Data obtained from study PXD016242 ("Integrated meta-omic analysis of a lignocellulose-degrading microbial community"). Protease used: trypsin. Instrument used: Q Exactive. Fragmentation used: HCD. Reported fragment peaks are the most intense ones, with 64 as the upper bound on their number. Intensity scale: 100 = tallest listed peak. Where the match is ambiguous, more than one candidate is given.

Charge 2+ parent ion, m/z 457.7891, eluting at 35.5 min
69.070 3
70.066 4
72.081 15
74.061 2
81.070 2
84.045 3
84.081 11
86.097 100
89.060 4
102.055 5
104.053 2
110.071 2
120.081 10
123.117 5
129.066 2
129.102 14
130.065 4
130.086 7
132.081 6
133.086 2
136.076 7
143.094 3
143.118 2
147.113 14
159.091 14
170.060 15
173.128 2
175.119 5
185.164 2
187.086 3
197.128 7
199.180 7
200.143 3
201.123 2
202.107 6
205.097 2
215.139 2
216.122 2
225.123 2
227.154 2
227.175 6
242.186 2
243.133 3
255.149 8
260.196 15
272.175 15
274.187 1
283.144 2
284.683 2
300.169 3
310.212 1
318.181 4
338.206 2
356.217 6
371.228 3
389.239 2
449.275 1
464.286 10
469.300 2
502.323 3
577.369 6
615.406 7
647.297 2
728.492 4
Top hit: WIILELK
Confidence: very strong, 99%
PTMs: none
Elemental formula: C46H75N9O10
Calculated mass: 913.5637 Da
Error: -0.0 ppm
Matched intensity: 60%
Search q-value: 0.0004
Taxon: Thermoclostridium stercorarium
Matched peaks:
84.045: immonium E-H2O
84.081: immonium K-NH3
86.097: immonium L/I
102.055: immonium E
129.102: y1-H2O
130.086: y1-NH3
147.113: y1
159.091: immonium W
199.180: int. II-CO
215.139: int. LE-CO
225.123: int. LE-H2O
227.175: int. II
242.186: y2-H2O
243.133: int. LE
260.196: y2
272.175: a2
300.169: b2
338.206: int. ILE-H2O
356.217: int. ILE
371.228: y3-H2O
389.239: y3
449.275: p-NH3++
469.300: int. IILE
502.323: y4
615.406: y5
728.492: y6